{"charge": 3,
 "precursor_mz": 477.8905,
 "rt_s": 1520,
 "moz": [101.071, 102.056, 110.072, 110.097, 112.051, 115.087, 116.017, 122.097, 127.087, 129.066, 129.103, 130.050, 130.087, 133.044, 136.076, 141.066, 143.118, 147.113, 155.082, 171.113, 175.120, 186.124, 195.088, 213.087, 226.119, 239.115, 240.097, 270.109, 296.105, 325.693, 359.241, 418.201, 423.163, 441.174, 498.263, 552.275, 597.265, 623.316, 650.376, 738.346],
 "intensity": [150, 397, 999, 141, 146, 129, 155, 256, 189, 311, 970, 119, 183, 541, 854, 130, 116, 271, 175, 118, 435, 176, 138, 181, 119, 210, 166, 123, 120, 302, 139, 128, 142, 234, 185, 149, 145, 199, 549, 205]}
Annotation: 147.11 is y1 +K | 552.28 is y4 +YNQ | 623.32 is y5 +A | 738.35 is y6 +D | 418.20 is y7++ +P | 239.12 is b2 +HT | 441.17 is b4 +DS | 597.27 is b6 +VG | 129.10 is y1-H2O | 130.09 is y1-NH3 | 423.16 is b4-H2O | 270.11 is int GPD | 101.07 is imm(Q) | 110.07 is imm(H) | 136.08 is imm(Y)
Rank 1: HTDSVGPDAYNQK, 0.99
Modifications: none
Chemical formula: C60H90N18O23
Calculated mass: 1430.6426 Da
Explained intensity: 48%
Cleavages seen: 7 of 12
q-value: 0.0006
Precursor neutral mass: 1430.650 Da
Residues whose order the peaks leave open: H1-T2, D3-S4, V5-G6, Y10-Q12

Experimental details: The digestion used trypsin. Instrument and fragmentation method: Q Exactive, HCD.